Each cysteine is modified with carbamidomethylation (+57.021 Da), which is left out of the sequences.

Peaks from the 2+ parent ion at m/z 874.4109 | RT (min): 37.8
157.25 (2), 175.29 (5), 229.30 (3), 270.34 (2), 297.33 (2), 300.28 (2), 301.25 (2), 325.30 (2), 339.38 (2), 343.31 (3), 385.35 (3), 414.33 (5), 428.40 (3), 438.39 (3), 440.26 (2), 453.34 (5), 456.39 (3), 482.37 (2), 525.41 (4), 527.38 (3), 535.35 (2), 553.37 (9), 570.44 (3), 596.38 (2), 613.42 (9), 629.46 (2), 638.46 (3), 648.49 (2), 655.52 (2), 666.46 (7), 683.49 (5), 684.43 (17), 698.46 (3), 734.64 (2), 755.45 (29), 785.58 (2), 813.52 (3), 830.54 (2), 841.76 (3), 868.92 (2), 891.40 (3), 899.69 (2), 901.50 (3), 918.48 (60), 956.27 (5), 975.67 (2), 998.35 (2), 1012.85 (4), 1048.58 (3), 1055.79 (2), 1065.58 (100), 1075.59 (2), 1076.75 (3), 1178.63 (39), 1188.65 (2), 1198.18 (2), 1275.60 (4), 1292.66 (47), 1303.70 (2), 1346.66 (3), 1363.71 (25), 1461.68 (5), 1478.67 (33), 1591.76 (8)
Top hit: GVLDANLFYAACYDR (0.99)
Mods: only the fixed ones; Theoretical neutral mass: 1746.8036 Da; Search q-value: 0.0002; Precursor neutral mass: 1746.807 Da
Ions assigned:
157.25 2 ?
175.29 5 y1
229.30 3 ?
270.34 2 b3
297.33 2 ?
300.28 2 ?
301.25 2 ?
325.30 2 ?
339.38 2 ?
343.31 3 ?
385.35 3 b4
414.33 5 ?
428.40 3 a5
438.39 3 b5-H2O
440.26 2 ?
453.34 5 y3
456.39 3 b5
482.37 2 ?
525.41 4 ?
527.38 3 ?
535.35 2 ?
553.37 9 b6-NH3
570.44 3 b6
596.38 2 y4-NH3
613.42 9 y4
629.46 2 ?
638.46 3 ?
648.49 2 ?
655.52 2 ?
666.46 7 ?
683.49 5 b7
684.43 17 y5
698.46 3 ?
734.64 2 ?
755.45 29 y6
785.58 2 ?
813.52 3 b8-NH3
830.54 2 b8
841.76 3 ?
868.92 2 ?
891.40 3 ?
899.69 2 ?
901.50 3 y7-NH3
918.48 60 y7
956.27 5 ?
975.67 2 b9-H2O
998.35 2 ?
1012.85 4 ?
1048.58 3 y8-NH3
1055.79 2 ?
1065.58 100 y8
1075.59 2 ?
1076.75 3 ?
1178.63 39 y9
1188.65 2 ?
1198.18 2 ?
1275.60 4 y10-NH3
1292.66 47 y10
1303.70 2 ?
1346.66 3 y11-NH3
1363.71 25 y11
1461.68 5 y12-NH3
1478.67 33 y12
1591.76 8 y13

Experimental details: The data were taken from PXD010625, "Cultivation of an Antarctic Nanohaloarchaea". Experimental condition: run type: fraction series; organism: Candidatus Nanohaloarchaeum antarcticus with Halorubrum lacusprofundi (enrichment co-culture); material: cells (whole cell protein extract); extract: SDS-PAGE gel slice, in-gel trypsin digest; fraction: gel slice 52-95 kDa. Digestion protease: trypsin. Source instrument: Orbitrap Fusion Lumos. Fragments were measured at unit resolution, so match them within 0.5 m/z.